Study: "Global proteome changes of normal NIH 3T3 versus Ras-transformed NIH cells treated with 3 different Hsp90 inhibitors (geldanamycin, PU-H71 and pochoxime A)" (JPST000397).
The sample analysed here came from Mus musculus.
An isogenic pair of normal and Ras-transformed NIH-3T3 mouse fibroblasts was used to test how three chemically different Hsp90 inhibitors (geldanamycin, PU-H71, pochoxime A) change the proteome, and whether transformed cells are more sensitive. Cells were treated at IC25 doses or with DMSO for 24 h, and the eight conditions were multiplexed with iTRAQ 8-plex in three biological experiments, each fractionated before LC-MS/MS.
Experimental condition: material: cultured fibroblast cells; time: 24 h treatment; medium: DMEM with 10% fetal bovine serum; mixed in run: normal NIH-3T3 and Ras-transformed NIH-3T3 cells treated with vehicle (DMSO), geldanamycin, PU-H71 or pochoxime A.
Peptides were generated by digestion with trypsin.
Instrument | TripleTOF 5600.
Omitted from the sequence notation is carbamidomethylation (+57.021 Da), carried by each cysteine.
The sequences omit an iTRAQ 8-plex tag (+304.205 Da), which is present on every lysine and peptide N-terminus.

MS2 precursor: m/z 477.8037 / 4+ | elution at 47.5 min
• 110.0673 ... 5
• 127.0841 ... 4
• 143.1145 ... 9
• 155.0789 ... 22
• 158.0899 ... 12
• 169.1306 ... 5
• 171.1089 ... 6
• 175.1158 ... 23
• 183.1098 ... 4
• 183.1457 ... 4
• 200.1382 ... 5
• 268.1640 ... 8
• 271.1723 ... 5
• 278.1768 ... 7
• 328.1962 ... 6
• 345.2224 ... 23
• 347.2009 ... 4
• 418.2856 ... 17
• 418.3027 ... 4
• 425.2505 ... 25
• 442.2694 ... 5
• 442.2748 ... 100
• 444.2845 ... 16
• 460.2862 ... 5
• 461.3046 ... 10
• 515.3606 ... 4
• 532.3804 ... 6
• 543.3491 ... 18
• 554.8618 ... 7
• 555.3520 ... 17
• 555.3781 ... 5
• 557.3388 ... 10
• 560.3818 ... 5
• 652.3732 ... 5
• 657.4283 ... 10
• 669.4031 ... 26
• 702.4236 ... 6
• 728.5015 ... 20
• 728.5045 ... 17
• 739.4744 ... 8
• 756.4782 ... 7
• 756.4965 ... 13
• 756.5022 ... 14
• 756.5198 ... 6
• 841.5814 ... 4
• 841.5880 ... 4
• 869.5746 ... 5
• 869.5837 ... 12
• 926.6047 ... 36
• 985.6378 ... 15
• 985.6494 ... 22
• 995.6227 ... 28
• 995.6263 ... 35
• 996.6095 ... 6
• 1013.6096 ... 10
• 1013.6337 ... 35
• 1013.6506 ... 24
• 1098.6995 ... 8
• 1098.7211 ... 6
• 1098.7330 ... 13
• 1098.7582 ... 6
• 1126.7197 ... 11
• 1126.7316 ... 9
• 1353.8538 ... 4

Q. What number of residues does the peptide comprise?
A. 15 residues.

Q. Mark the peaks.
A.
y1 +R	175.1158
y3 +GI	345.2224
y4 +P	442.2748
y5 +L	555.3520
y6 +N	669.4031
b1 +R	461.3046
b2 +V	560.3818
b3 +P	657.4283
b4 +V	756.5022
b5 +L	869.5837
b6 +G	926.6047
b7 +S	1013.6337
b8 +L	1126.7197
b10 +LN	1353.8538
y1-NH3	158.0899
y2-NH3	271.1723
y3-NH3	328.1962
y4-NH3	425.2505
y6-NH3	652.3732
b2-NH3	543.3491
b4-NH3	739.4744
b7-H2O	995.6263
b7-NH3	996.6095
b8-H2O²⁺	554.8618
a2	532.3804
a4	728.5045
a5	841.5880
a7	985.6378
a8	1098.7211
internal PG	155.0789
internal LPG	268.1640

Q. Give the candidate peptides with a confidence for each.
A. RVPVLGSLLNLPGIR
Confidence in the match: very strong
Likely interfering peptide: LHFFMPGFAPLTAR/4 at m/z 478.01, with y3 347.2009, y4 460.2862, y5 557.3388, b3 702.4236